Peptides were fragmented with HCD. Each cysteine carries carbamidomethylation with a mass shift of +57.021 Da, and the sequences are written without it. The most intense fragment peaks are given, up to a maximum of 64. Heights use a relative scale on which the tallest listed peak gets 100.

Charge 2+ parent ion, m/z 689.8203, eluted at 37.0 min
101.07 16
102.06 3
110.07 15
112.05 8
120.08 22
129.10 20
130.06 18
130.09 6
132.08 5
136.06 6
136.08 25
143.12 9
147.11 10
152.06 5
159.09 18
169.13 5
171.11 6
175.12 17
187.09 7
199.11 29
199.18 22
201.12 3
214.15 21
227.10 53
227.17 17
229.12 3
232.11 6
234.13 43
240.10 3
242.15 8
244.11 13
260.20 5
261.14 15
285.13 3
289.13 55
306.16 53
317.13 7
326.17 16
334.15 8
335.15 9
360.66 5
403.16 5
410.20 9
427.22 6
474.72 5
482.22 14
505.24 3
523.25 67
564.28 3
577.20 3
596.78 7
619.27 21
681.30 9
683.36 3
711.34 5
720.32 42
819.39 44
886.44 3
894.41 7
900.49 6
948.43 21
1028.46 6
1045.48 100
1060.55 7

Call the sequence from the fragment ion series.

The precursor ion at m/z 689.8203 carries charge 2+, so its neutral mass is 1377.626 Da.

y series, C-terminal residue first, counted from water plus a proton (19.018):
y1 175.12: +156.10 = R
y2 335.15: +160.03 = C(+57.02)
y3 482.22: +147.07 = F
y4 619.27: +137.05 = H
y5 720.32: +101.05 = T
y6 819.39: +99.07 = V
y7 948.43: +129.04 = E
y8 1045.48: +97.05 = P
Step from the last y ion to MH+: 333.15 = maybe F + W; order not shown

Reading, N- to C-terminus: <gap 333.15>PEVTHFCR (unresolved stretches are given as masses).

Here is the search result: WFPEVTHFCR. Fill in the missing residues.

WF weighs 333.148, for the gap of 333.15.
Calculated mass 1377.629 Da; observed 1377.626 Da.

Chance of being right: 0.99
Fragment matches: 175.12: y1, 335.15: y2, 482.22: y3, 619.27: y4, 720.32: y5, 360.66: y5^2+, 819.39: y6, 410.20: y6^2+, 948.43: y7, 474.72: y7^2+, 1045.48: y8, 523.25: y8^2+, 596.78: y9^2+, 334.15: b2, 1028.46: y8-17, 306.16: a2, 199.11: internal PE-28, 201.12: internal VT, 227.10: internal PE, 229.12: internal EV, 285.13: internal HF, 326.17: internal PEV, 427.22: internal PEVT, 564.28: internal PEVTH, 711.34: internal PEVTHF, 102.06: immonium E, 110.07: immonium H, 120.08: immonium F, 159.09: immonium W